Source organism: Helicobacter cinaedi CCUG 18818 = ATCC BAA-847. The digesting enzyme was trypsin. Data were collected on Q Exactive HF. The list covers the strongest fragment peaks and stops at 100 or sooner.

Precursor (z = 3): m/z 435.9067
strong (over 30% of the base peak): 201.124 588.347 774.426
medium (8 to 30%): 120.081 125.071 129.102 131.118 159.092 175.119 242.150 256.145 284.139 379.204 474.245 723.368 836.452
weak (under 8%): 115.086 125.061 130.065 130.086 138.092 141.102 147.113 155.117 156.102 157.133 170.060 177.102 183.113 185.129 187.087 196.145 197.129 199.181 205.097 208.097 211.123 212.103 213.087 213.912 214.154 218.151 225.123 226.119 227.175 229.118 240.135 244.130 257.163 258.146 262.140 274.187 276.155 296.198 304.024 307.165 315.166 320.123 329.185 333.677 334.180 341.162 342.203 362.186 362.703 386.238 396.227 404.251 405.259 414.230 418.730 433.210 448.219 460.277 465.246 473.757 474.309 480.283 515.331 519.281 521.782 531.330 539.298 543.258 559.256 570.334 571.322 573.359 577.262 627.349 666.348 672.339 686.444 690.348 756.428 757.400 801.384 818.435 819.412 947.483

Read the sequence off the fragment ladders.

For precursor m/z 435.9067 and charge 3+: neutral mass 1304.698 Da.

Reading the y ions from the C-terminus, with water plus a proton (19.018) as the start:
y1 147.113: +128.095 = K
y2 276.155: +129.042 = E
y3 404.251: +128.096 = K
y4 519.281: +115.030 = D
y5 666.348: +147.067 = F
y6 723.368: +57.020 = G
y7 836.452: +113.084 = L/I
The last y ion falls 469.25 short of MH+, which corresponds to a gap, not read here

Start at 1.007 (a proton) and follow the b series from the N-terminus:
b2 229.118: +228.111 = a gap consistent with D + L/I, or E + V, or M + P
b3 342.203: +113.085 = L/I

Given the precursor mass, the b ion at 342.203 and the y ion at 836.452 break bonds that are 128.06 apart: Q

The steps fix [gap 228.111]LQLGFDKEK, where a mass stands for residues that they leave open. Read L as L or I.

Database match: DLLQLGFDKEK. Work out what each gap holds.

DL weighs 228.111, for the gap of 228.111.
Whole peptide: calculated 1304.698 Da, measured 1304.698.

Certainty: very strong
Peak identities: F immonium 120.08, y(1)-H2O 129.10, y(1)-NH3 130.09, y(1) 147.11, a(2) 201.12, b(2) 229.12, y(2)-H2O 258.15, y(2) 276.16, internal GFD 320.12, y(5)++ 333.68, b(3) 342.20, y(6)++ 362.19, y(3)-H2O 386.24, y(3) 404.25, y(7)++ 418.73, internal LGFD 433.21, internal GFDK 448.22, y(8)-H2O++ 473.76, y(8)-NH3++ 474.25, y(4) 519.28, y(9)++ 539.30, y(5) 666.35, y(6) 723.37, y(7)-H2O 818.44, y(7) 836.45, y(8)-NH3 947.48